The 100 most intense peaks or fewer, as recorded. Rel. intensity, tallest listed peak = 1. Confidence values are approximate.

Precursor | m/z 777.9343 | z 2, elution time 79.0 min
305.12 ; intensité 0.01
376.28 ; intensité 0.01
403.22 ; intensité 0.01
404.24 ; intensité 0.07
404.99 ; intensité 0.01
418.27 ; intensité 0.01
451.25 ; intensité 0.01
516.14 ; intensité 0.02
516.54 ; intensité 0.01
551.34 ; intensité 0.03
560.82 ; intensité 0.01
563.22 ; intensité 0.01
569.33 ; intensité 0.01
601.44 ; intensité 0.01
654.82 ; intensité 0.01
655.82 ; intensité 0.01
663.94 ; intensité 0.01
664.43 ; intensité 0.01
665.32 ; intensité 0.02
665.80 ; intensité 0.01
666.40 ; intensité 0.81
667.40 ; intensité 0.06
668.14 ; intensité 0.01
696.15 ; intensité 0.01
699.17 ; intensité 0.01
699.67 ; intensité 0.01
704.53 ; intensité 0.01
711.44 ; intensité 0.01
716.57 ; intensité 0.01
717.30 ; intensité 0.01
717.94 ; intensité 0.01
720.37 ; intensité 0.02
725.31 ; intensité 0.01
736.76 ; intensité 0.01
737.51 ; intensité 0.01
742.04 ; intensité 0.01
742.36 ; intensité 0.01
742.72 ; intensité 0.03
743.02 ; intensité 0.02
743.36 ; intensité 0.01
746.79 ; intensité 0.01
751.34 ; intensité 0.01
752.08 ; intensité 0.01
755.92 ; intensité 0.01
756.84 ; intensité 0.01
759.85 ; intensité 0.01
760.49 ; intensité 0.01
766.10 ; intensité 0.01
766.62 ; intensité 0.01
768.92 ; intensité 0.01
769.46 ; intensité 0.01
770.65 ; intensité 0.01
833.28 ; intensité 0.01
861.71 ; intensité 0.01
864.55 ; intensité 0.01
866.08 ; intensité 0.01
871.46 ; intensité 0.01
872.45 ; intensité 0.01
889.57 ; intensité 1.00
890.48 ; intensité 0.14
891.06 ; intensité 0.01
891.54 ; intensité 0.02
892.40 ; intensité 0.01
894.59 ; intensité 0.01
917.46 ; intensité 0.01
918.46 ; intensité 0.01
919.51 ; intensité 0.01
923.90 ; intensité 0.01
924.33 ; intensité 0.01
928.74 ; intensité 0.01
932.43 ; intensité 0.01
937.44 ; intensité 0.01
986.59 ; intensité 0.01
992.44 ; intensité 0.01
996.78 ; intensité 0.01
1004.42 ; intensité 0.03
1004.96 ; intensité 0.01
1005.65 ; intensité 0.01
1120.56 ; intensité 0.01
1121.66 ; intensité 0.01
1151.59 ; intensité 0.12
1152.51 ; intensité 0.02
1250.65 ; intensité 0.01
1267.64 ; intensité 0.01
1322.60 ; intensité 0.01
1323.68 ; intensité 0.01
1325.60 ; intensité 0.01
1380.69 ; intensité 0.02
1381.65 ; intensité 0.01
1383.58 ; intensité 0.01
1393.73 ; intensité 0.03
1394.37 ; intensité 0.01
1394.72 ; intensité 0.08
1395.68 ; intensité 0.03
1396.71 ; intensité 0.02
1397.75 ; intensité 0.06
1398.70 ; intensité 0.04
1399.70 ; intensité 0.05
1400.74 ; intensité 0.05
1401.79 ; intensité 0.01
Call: [+304.2071]-VFDPQTGAFLR
Posterior probability: 99%
Not ruled out: none close
Elemental formula: C66[13C]7H112N16[15N]2O19
Calculated monoisotopic mass: 1553.8527 Da
Precursor mass error: +0.9 ppm
Explained intensity: 70%
Bonds covered: 3 of 10
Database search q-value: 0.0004
Organism: Streptomyces formicae
Order not fixed by the main ion series: P4-R11
Ions assigned: 889.57 y8, 666.40 b3, 890.48 y8 M+1, 1151.59 y10, 404.24 b1, 667.40 b3 M+1, 1004.42 y9, 551.34 b2, 1152.51 y10 M+1

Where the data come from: Sampled organism(s): Streptomyces formicae. Experimental condition: material: whole-cell biomass; medium: SFM agar; time: 5 days growth. Digested with trypsin. The spectra come from Orbitrap Eclipse, and fragmentation was by CID. MS2 resolution: low (0.5 m/z tolerance).